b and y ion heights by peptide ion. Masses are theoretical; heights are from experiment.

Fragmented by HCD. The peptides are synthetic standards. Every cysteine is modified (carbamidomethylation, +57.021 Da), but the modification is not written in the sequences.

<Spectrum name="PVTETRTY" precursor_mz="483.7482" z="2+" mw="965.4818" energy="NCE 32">
<masses>182.0812 197.1284 283.1288 298.1761 439.2299 540.2776 669.3203 770.3679 869.4363</masses>
<heights>1200 1700 200 300 200 2199 1100 9999 3200</heights>
<ion>"y1" "b2" "y2" "b3" "y3" "y4" "y5" "y6" "y7"</ion>
</Spectrum>

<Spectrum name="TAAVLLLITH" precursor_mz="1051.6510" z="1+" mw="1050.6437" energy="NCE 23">
<masses>370.2085 456.2816 483.2926 569.3657 682.4498 795.5339 896.5815</masses>
<heights>1200 1500 2300 3000 9999 8300 5097</heights>
<ion>"y3" "b5" "y4" "b6" "b7" "b8" "b9"</ion>
</Spectrum>

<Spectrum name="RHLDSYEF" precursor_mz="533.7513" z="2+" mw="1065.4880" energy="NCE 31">
<masses>166.0863 261.6428 294.1673 305.1588 386.6905 407.2514 451.2118 522.2783 609.3104 772.3737 901.4163</masses>
<heights>7900 1899 1100 3899 600 1600 1200 5800 9999 9901 6899</heights>
<ion>"y1" "b4++" "b2" "b5++" "b6++" "b3" "b7++" "b4" "b5" "b6" "b7"</ion>
</Spectrum>

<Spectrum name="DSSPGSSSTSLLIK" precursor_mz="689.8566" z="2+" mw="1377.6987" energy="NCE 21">
<masses>147.1128 260.1969 290.0983 373.2809 531.2045 545.3112 588.8271 761.4767 848.5088 935.5408 992.5623 1089.6150</masses>
<heights>200 200 200 100 200 9999 2199 200 400 200 300 1200</heights>
<ion>"y1" "y2" "b3" "y3" "b6" "y11++" "y12++" "y7" "y8" "y9" "y10" "y11"</ion>
</Spectrum>

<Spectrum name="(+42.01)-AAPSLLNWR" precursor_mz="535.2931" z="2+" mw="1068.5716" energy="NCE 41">
<masses>175.1190 185.0921 282.1448 361.1983 443.2507 475.2412 588.3253 701.4093 788.4413 885.4941 956.5312</masses>
<heights>2400 3000 200 1000 1000 2300 4399 4099 9999 3701 100</heights>
<ion>"y1" "b2" "b3" "y2" "y7++" "y3" "y4" "y5" "y6" "y7" "y8"</ion>
</Spectrum>